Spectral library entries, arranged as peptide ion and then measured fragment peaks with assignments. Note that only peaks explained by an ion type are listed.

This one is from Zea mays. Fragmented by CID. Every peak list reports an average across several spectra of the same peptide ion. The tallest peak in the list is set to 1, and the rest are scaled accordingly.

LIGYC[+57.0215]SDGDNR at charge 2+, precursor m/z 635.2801
199.177 [0.102] = a2
284.196 [0.167] = b3
461.202 [0.085] = y4
513.190 [0.101] = y9-H2O 2+
522.192 [0.078] = y9 2+
578.733 [0.073] = y10 2+
663.258 [0.215] = y6
823.290 [0.422] = y7
981.375 [0.096] = b9
1043.369 [1.000] = y9
1156.483 [0.061] = y10
ID confidence: 99%